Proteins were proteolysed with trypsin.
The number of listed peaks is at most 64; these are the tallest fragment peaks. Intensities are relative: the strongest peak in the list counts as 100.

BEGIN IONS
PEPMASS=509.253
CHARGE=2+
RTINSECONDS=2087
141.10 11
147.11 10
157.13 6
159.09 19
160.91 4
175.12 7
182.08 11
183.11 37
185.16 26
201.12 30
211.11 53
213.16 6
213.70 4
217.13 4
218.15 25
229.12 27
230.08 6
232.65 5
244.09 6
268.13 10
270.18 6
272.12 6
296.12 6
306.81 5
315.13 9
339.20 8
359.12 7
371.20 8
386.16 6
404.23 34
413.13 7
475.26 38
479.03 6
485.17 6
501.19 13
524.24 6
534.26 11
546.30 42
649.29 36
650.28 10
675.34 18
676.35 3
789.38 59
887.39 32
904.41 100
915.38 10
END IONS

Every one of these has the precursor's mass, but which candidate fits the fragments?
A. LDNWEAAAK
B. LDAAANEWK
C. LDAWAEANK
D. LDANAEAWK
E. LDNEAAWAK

Candidate E. Matched b and y ions: 6 for A, 5 for B, 4 for C, 5 for D and 9 for E.

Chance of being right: 0.99
Peak identities:
mz,ion
147.11,y1
218.15,y2
404.23,y3
475.26,y4
546.30,y5
675.34,y6
789.38,y7
904.41,y8
229.12,b2
887.39,y8-NH3
211.11,b2-H2O
201.12,a2
230.08,DN internal
244.09,NE internal
272.12,EAA internal
315.13,NEA internal
359.12,DNE internal
386.16,NEAA internal
159.09,W immonium